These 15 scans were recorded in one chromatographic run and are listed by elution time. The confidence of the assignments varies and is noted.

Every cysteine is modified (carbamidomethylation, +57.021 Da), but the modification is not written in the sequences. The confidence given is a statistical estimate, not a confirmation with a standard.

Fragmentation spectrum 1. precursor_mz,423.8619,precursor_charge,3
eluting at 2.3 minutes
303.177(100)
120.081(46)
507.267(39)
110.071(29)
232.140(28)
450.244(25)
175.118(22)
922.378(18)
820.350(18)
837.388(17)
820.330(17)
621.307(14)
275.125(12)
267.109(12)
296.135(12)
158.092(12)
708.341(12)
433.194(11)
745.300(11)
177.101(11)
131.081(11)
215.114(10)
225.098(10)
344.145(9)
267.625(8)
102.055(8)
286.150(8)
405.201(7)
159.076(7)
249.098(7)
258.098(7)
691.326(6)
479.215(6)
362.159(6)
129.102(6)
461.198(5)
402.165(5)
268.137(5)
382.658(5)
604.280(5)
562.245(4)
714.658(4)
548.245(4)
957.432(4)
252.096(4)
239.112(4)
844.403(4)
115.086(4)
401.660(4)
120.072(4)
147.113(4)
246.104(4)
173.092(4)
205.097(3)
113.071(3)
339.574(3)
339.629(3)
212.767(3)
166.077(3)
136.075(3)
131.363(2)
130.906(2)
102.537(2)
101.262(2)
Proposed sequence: ASHHESNGFAGR - 0.99
Calculated mass: 1268.5646 Da
Measured neutral mass: 1268.564 Da
Ion assignments:
| m/z | ion |
|---|---|
| 102.055 | immonium E |
| 110.071 | immonium H |
| 120.081 | immonium F |
| 131.081 | a2 |
| 158.092 | y1-17 |
| 159.076 | b2 |
| 175.118 | y1 |
| 177.101 | int GF-28 |
| 205.097 | int GF |
| 215.114 | y2-17 |
| 225.098 | int SH |
| 232.140 | y2 |
| 239.112 | int HE-28 |
| 249.098 | int HE-18 |
| 267.109 | int HE |
| 268.137 | a3 |
| 275.125 | int HH |
| 286.150 | y3-17 |
| 296.135 | b3 |
| 303.177 | y3 |
| 344.145 | int SHH-18 |
| 362.159 | int SHH |
| 401.660 | b8-18^2+ |
| 405.201 | a4 |
| 433.194 | b4 |
| 450.244 | y4 |
| 479.215 | y9-17^2+ |
| 507.267 | y5 |
| 604.280 | y6-17 |
| 621.307 | y6 |
| 708.341 | y7 |
| 745.300 | b7-18 |
| 820.330 | b8 |
| 820.350 | y8-17 |
| 837.388 | y8 |

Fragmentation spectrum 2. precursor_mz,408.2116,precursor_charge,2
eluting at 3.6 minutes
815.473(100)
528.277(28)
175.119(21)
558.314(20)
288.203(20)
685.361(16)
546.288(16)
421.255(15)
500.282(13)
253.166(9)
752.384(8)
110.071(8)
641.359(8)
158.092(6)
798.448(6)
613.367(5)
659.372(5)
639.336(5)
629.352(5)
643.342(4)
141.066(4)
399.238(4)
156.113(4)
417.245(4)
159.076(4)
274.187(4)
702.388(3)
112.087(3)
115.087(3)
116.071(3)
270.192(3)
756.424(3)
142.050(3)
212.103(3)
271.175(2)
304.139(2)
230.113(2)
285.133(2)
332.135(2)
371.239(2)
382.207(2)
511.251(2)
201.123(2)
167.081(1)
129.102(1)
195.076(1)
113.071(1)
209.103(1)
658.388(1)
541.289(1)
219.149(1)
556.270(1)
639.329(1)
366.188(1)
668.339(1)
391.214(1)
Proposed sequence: unknown
Measured neutral mass: 814.409 Da

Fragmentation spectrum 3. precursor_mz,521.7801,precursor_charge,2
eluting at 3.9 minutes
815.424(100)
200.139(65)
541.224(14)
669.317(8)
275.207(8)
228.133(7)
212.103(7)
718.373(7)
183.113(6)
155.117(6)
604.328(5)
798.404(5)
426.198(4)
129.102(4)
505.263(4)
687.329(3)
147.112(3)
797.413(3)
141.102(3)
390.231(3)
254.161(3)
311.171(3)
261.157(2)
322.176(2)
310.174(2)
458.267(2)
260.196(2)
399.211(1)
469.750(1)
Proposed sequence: NIPNVDDKK - 0.99
Calculated mass: 1041.5455 Da
Measured neutral mass: 1041.546 Da
Ion assignments:
| m/z | ion |
|---|---|
| 129.102 | y1-18 |
| 147.112 | y1 |
| 200.139 | a2 |
| 212.103 | int PN |
| 228.133 | b2 |
| 275.207 | y2 |
| 311.171 | int PNV |
| 390.231 | y3 |
| 399.211 | y7-18^2+ |
| 426.198 | int PNVD |
| 505.263 | y4 |
| 541.224 | int PNVDD |
| 604.328 | y5 |
| 669.317 | int PNVDDK |
| 718.373 | y6 |
| 797.413 | y7-18 |
| 798.404 | y7-17 |
| 815.424 | y7 |

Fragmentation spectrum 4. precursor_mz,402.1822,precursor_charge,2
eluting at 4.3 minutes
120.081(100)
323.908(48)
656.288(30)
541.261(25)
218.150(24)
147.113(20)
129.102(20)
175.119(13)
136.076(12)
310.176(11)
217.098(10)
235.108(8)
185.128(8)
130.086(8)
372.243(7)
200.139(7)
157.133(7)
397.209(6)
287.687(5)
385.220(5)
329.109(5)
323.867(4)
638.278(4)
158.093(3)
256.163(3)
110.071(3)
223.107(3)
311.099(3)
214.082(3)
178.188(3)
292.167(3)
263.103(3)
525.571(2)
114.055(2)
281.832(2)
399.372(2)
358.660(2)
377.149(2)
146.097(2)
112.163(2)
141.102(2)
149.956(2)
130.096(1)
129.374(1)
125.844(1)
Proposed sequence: no peptide assigned
Measured neutral mass: 802.350 Da

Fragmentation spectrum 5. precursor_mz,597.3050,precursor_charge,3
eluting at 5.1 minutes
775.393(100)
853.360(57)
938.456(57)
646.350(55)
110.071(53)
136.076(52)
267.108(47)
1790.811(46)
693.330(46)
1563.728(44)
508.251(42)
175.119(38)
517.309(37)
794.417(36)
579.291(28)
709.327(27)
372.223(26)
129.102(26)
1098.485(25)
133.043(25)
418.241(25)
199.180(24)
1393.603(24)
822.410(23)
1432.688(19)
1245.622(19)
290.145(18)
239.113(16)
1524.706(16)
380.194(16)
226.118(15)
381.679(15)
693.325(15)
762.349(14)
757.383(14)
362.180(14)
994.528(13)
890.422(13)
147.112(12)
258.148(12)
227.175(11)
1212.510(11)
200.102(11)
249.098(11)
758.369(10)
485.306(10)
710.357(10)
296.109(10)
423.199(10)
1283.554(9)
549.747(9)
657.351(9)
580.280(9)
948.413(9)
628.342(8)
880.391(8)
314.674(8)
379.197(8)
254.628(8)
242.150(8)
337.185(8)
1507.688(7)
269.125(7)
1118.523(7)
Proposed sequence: IIMADKEVGNKEDAEK - 0.60
Measured neutral mass: 1788.893 Da
Ion assignments:
| m/z | ion |
|---|---|
| 129.102 | y1-18 |
| 147.112 | y1 |
| 199.180 | a2 |
| 227.175 | b2 |
| 890.422 | y8 |
| 1118.523 | y10 |
| 1432.688 | y13 |
| 1563.728 | y14 |

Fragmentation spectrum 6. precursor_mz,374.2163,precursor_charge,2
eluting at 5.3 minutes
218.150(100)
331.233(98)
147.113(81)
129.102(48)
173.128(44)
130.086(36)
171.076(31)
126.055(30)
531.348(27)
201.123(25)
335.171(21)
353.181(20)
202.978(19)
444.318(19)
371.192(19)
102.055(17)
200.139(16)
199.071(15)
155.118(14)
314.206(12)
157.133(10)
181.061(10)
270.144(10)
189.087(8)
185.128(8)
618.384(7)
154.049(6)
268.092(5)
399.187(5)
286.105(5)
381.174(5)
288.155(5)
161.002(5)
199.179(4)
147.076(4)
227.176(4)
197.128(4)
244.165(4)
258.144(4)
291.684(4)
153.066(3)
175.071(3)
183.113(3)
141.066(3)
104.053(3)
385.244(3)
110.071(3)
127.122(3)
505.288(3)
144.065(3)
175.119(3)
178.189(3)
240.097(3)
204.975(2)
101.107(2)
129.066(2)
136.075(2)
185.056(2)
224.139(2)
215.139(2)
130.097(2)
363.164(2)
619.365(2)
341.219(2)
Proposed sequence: ESSLLAK - 0.60; alternatively ESSILAK - 0.35
Mass alone cannot separate the I and L versions.
Measured neutral mass: 746.418 Da
Ion assignments (best match):
| m/z | ion |
|---|---|
| 101.107 | immonium K |
| 102.055 | a1 |
| 129.102 | y1-18 |
| 130.086 | y1-17 |
| 147.076 | int SS-28 |
| 147.113 | y1 |
| 157.133 | int LA-28 |
| 175.071 | int SS |
| 185.128 | int LA |
| 189.087 | a2 |
| 199.071 | b2-18 |
| 199.179 | int LL-28 |
| 200.139 | y2-18 |
| 201.123 | y2-17 |
| 218.150 | y2 |
| 227.176 | int LL |
| 270.144 | int SSL-18 |
| 286.105 | b3-18 |
| 288.155 | int SSL |
| 314.206 | y3-17 |
| 331.233 | y3 |
| 385.244 | int SLLA |
| 399.187 | b4-18 |
| 444.318 | y4 |
| 531.348 | y5 |
| 618.384 | y6 |

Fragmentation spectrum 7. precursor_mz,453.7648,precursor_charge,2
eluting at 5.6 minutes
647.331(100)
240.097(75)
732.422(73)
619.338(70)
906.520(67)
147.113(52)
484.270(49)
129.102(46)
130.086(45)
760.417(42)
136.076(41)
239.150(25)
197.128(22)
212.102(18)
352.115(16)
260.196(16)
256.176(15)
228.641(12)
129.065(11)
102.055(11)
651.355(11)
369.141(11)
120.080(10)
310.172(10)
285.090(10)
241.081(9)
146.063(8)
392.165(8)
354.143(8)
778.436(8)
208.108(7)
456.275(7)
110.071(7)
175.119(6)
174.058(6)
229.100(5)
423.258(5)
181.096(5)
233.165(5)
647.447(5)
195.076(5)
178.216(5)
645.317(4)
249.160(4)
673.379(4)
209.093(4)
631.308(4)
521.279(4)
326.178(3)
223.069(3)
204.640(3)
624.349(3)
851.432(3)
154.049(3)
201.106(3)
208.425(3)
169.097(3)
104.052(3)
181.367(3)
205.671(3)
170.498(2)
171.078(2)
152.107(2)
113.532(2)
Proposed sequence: VRPMYLK - 0.40
Measured neutral mass: 905.515 Da
Ion assignments:
| m/z | ion |
|---|---|
| 104.052 | immonium M |
| 129.102 | y1-18 |
| 130.086 | y1-17 |
| 136.076 | immonium Y |
| 147.113 | y1 |
| 239.150 | b2-17 |
| 256.176 | b2 |
| 260.196 | y2 |
| 326.178 | y5^2+ |
| 392.165 | int PMY |
| 423.258 | y3 |
| 456.275 | a4 |
| 484.270 | b4 |
| 619.338 | a5 |
| 647.331 | b5 |
| 651.355 | y5 |
| 732.422 | a6 |
| 760.417 | b6 |
| 906.520 | parent |

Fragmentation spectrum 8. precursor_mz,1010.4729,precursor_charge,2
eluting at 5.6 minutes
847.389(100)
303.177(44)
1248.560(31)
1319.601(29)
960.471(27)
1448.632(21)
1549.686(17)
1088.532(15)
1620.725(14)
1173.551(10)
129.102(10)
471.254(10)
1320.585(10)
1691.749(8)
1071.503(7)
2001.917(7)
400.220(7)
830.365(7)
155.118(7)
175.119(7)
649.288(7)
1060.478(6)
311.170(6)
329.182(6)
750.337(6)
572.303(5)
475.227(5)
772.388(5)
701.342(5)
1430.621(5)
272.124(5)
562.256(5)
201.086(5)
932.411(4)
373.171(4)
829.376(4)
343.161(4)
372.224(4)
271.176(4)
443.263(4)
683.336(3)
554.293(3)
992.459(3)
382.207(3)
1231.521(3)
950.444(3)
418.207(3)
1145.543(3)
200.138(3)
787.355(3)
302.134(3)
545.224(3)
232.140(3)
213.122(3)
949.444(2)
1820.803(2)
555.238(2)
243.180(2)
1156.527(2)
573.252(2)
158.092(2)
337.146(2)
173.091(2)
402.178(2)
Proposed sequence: KAEAATEACQLPTSSGDAGR - 0.99
Calculated mass: 2018.9327 Da
Measured neutral mass: 2018.931 Da
Ion assignments:
| m/z | ion |
|---|---|
| 158.092 | y1-17 |
| 173.091 | int AT |
| 175.119 | y1 |
| 200.138 | b2 |
| 201.086 | int AE |
| 232.140 | y2 |
| 272.124 | int AEA |
| 302.134 | int ATE |
| 303.177 | y3 |
| 311.170 | b3-18 |
| 329.182 | b3 |
| 343.161 | int AEAA |
| 372.224 | a4 |
| 373.171 | int EAAT |
| 382.207 | b4-18 |
| 400.220 | b4 |
| 402.178 | int CQL |
| 418.207 | y4 |
| 443.263 | a5 |
| 471.254 | b5 |
| 475.227 | y5 |
| 545.224 | y6-17 |
| 554.293 | b6-18 |
| 562.256 | y6 |
| 572.303 | b6 |
| 649.288 | y7 |
| 683.336 | b7-18 |
| 701.342 | b7 |
| 750.337 | y8 |
| 772.388 | b8 |
| 829.376 | y9-18 |
| 830.365 | y9-17 |
| 847.389 | y9 |
| 932.411 | b9 |
| 960.471 | y10 |
| 1060.478 | b10 |
| 1071.503 | y11-17 |
| 1088.532 | y11 |
| 1156.527 | b11-17 |
| 1173.551 | b11 |
| 1231.521 | y12-17 |
| 1248.560 | y12 |
| 1319.601 | y13 |
| 1430.621 | y14-18 |
| 1448.632 | y14 |
| 1549.686 | y15 |
| 1620.725 | y16 |
| 1691.749 | y17 |
| 1820.803 | y18 |

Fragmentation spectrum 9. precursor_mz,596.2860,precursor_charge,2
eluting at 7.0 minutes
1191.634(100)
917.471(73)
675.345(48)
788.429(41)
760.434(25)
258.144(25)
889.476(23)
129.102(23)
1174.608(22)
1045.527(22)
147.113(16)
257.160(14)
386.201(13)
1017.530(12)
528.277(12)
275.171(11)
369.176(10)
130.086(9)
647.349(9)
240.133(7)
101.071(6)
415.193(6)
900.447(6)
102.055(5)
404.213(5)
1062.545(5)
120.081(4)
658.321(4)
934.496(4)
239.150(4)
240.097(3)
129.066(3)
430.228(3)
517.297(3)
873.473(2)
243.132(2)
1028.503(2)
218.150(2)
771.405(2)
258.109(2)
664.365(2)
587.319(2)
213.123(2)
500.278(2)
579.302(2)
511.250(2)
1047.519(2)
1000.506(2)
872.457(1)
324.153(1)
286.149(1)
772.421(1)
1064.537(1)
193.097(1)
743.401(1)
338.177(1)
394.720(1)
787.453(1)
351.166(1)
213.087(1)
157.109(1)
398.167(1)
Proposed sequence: no reliable match
Measured neutral mass: 1190.557 Da

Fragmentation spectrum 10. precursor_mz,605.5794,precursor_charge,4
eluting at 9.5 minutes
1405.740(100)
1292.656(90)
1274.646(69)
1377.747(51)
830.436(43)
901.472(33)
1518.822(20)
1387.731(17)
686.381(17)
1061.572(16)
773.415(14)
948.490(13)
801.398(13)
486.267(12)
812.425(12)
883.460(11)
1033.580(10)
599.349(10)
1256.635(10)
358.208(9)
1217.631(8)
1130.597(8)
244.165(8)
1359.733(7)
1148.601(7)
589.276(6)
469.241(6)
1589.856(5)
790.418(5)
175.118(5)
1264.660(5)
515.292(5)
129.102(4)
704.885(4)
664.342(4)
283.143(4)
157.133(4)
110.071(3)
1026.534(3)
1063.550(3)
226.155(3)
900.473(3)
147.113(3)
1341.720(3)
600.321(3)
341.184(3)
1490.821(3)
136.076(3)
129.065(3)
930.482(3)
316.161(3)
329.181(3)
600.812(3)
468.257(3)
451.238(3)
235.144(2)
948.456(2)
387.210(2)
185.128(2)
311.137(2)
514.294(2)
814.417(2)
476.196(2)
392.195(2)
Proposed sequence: KPQDLAHTGISSGLIAGSSIQNPK - 0.99
Calculated mass: 2418.2867 Da
Measured neutral mass: 2418.288 Da
Ion assignments:
| m/z | ion |
|---|---|
| 110.071 | immonium H |
| 129.065 | int AG |
| 129.102 | y1-18 |
| 147.113 | y1 |
| 157.133 | int LA-28 |
| 185.128 | int LA |
| 226.155 | b2 |
| 244.165 | y2 |
| 329.181 | int SIQ |
| 341.184 | y3-17 |
| 358.208 | y3 |
| 387.210 | y7^2+ |
| 451.238 | y9^2+ |
| 468.257 | y4-18 |
| 469.241 | b4 |
| 486.267 | y4 |
| 599.349 | y5 |
| 686.381 | y6 |
| 773.415 | y7 |
| 790.418 | b7 |
| 812.425 | y8-18 |
| 830.436 | y8 |
| 883.460 | y9-18 |
| 901.472 | y9 |
| 930.482 | b9-18 |
| 948.490 | b9 |
| 1033.580 | a10 |
| 1061.572 | b10 |
| 1130.597 | b11-18 |
| 1148.601 | b11 |
| 1217.631 | b12-18 |
| 1264.660 | a13 |
| 1274.646 | b13-18 |
| 1292.656 | b13 |
| 1377.747 | a14 |
| 1387.731 | b14-18 |
| 1405.740 | b14 |
| 1490.821 | a15 |
| 1518.822 | b15 |
| 1589.856 | b16 |

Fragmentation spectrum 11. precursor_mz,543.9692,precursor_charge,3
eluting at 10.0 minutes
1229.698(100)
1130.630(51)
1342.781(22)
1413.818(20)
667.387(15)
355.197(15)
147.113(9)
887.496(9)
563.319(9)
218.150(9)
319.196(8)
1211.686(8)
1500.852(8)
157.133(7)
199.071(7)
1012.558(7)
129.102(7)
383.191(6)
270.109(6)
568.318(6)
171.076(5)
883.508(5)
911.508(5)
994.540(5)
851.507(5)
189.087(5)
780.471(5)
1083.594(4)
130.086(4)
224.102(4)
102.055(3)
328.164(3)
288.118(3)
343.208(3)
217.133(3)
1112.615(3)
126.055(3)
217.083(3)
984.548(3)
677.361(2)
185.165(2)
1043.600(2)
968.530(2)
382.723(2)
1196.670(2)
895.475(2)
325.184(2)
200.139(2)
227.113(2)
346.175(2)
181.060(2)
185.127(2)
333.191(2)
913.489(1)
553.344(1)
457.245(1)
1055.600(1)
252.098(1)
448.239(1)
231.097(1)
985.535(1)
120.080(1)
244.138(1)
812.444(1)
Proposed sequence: ESAIVSRPLNPFTAK - 0.99
Calculated mass: 1628.8886 Da
Measured neutral mass: 1628.886 Da
Ion assignments:
| m/z | ion |
|---|---|
| 102.055 | a1 |
| 120.080 | immonium F |
| 129.102 | y1-18 |
| 130.086 | y1-17 |
| 147.113 | y1 |
| 157.133 | int AI-28 |
| 185.127 | int AI |
| 189.087 | a2 |
| 199.071 | b2-18 |
| 200.139 | y2-18 |
| 217.083 | b2 |
| 218.150 | y2 |
| 244.138 | int SR |
| 270.109 | b3-18 |
| 288.118 | b3 |
| 319.196 | y3 |
| 325.184 | int PLN |
| 328.164 | int PFT-18 |
| 343.208 | int VSR |
| 346.175 | int PFT |
| 383.191 | b4-18 |
| 563.319 | y5 |
| 677.361 | y6 |
| 887.496 | y8 |
| 1043.600 | y9 |
| 1112.615 | y10-18 |
| 1130.630 | y10 |
| 1211.686 | y11-18 |
| 1229.698 | y11 |
| 1342.781 | y12 |
| 1413.818 | y13 |
| 1500.852 | y14 |

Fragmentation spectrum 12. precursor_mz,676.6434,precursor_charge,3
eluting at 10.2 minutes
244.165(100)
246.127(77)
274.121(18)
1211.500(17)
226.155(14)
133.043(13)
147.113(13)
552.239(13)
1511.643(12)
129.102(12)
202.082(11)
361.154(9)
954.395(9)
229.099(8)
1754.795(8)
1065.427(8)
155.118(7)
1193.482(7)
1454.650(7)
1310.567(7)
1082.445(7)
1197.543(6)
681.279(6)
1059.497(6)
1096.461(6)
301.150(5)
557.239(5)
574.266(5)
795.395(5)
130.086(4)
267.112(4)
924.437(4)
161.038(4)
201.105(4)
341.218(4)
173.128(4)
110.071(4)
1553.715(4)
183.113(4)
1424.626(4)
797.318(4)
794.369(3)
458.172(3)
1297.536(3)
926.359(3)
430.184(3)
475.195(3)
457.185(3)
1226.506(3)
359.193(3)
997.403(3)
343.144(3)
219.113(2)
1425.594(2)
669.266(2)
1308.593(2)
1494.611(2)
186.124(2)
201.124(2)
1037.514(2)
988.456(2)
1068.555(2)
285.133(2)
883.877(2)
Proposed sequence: CLSNVEQCLEHEAVDPK - 0.99
Calculated mass: 2026.9088 Da
Measured neutral mass: 2026.908 Da
Ion assignments:
| m/z | ion |
|---|---|
| 110.071 | immonium H |
| 129.102 | y1-18 |
| 130.086 | y1-17 |
| 133.043 | a1 |
| 147.113 | y1 |
| 173.128 | int LS-28 |
| 183.113 | int LS-18 |
| 201.124 | int LS |
| 202.082 | int SN |
| 226.155 | y2-18 |
| 244.165 | y2 |
| 246.127 | a2 |
| 274.121 | b2 |
| 301.150 | int SNV |
| 343.144 | b3-18 |
| 359.193 | y3 |
| 361.154 | b3 |
| 457.185 | b4-18 |
| 458.172 | b4-17 |
| 475.195 | b4 |
| 557.239 | b5-17 |
| 574.266 | b5 |
| 795.395 | y7 |
| 883.877 | b15-18^2+ |
| 924.437 | y8 |
| 1037.514 | y9 |
| 1197.543 | y10 |
| 1308.593 | y11-17 |
| 1454.650 | y12 |
| 1553.715 | y13 |
| 1754.795 | y15 |

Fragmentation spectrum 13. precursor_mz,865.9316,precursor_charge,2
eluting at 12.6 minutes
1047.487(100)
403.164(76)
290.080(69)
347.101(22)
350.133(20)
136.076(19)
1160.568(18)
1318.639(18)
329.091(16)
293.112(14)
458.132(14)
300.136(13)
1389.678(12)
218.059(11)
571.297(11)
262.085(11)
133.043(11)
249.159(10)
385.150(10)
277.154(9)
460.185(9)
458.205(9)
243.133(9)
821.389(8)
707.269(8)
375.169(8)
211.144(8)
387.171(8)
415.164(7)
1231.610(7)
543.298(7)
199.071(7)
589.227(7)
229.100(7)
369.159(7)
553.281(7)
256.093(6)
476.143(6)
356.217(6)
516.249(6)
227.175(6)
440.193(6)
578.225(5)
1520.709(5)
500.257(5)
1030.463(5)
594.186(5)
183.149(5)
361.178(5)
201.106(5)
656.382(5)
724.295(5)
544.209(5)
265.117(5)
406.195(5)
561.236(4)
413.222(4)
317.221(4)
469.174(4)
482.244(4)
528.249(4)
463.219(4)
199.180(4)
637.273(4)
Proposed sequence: LPMASALPEALCSQSR - 0.99
Calculated mass: 1729.8491 Da
Measured neutral mass: 1729.849 Da
Ion assignments:
| m/z | ion |
|---|---|
| 133.043 | immonium C(cam) |
| 183.149 | a2 |
| 211.144 | b2 |
| 300.136 | int PMA |
| 387.171 | int PMAS |
| 413.222 | b4 |
| 458.205 | int PMASA |
| 482.244 | b5-18 |
| 500.257 | b5 |
| 543.298 | a6 |
| 553.281 | b6-18 |
| 571.297 | b6 |
| 637.273 | y5 |
| 821.389 | y7 |
| 1030.463 | y9-17 |
| 1047.487 | y9 |
| 1160.568 | y10 |
| 1231.610 | y11 |
| 1318.639 | y12 |
| 1389.678 | y13 |
| 1520.709 | y14 |

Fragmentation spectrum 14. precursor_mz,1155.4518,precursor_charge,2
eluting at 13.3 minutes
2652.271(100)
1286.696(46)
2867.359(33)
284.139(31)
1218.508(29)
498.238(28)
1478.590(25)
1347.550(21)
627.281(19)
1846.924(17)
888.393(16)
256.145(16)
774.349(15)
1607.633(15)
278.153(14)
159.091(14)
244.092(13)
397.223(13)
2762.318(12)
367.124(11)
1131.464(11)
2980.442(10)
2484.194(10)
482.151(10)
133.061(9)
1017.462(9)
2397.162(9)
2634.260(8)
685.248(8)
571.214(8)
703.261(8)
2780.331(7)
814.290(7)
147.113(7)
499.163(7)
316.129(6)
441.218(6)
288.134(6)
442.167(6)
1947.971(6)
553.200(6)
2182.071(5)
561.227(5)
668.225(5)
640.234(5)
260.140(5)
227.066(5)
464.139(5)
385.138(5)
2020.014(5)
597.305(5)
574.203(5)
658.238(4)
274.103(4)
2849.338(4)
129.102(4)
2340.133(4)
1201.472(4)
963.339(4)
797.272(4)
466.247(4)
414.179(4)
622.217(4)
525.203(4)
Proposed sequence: unidentified
Measured neutral mass: 2308.889 Da

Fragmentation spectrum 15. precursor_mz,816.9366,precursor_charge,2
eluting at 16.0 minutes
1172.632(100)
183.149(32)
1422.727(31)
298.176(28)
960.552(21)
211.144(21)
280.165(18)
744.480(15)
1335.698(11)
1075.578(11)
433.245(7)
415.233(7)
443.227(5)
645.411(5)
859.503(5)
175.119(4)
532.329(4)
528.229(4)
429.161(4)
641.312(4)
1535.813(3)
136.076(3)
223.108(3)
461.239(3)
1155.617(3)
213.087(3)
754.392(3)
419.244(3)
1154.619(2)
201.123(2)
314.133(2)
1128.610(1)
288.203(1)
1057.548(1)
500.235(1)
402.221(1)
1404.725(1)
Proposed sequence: no confident match
Measured neutral mass: 1631.859 Da

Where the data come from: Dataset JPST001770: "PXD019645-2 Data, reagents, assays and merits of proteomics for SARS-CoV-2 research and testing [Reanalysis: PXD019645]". The proteins had been digested by trypsin. The instrument in this experiment was Orbitrap Fusion Lumos.